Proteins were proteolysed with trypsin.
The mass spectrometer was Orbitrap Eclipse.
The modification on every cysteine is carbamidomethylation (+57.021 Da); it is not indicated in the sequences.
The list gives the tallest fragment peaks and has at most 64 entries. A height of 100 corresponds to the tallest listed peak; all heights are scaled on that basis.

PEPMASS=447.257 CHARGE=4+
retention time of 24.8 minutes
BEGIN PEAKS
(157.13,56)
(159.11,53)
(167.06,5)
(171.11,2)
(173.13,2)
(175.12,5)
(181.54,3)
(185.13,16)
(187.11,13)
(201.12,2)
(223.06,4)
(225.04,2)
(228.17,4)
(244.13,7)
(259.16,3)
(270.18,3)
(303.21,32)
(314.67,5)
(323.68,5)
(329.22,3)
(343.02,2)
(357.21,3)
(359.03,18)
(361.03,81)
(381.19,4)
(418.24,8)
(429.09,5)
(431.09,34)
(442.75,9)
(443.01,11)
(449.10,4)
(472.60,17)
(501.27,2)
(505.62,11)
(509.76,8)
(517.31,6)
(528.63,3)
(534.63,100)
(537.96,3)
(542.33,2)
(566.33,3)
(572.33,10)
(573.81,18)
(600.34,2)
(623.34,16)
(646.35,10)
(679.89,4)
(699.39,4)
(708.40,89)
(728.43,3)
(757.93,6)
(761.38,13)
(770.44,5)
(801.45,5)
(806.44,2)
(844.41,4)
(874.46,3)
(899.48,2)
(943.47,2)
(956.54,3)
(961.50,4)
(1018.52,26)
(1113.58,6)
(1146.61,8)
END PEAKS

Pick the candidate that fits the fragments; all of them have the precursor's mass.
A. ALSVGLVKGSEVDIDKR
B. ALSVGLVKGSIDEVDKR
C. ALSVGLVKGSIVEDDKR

B, i.e. ALSVGLVKGSIDEVDKR. Matched ions (b and y): 23 for A, 25 for B and 23 for C.

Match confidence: 0.99
Fragment matches:
| m/z | ion |
|---|---|
| 157.13 | a2 |
| 159.11 | SV-CO internal |
| 171.11 | GL internal |
| 173.13 | LS-CO internal |
| 175.12 | y1 |
| 185.13 | b2 |
| 187.11 | SV internal |
| 201.12 | LS internal |
| 228.17 | VK internal |
| 244.13 | DK internal |
| 259.16 | y4 2+ |
| 270.18 | VGL internal |
| 303.21 | y2 |
| 314.67 | y5-H2O 2+ |
| 323.68 | y5 2+ |
| 357.21 | LSVG internal |
| 381.19 | y6 2+ |
| 418.24 | y3 |
| 442.75 | parent-H2O 4+ |
| 443.01 | parent-NH3 4+ |
| 472.60 | y13 3+ |
| 505.62 | y14 3+ |
| 509.76 | y9 2+ |
| 517.31 | y4 |
| 534.63 | y15 3+ |
| 572.33 | y16 3+ |
| 573.81 | y10 2+ |
| 623.34 | y11 2+ |
| 646.35 | y5 |
| 679.89 | y12 2+ |
| 699.39 | y13-H2O 2+ |
| 708.40 | y13 2+ |
| 757.93 | y14 2+ |
| 761.38 | y6 |
| 801.45 | y15 2+ |
| 874.46 | y7 |
| 961.50 | y8 |
| 1018.52 | y9 |
| 1146.61 | y10 |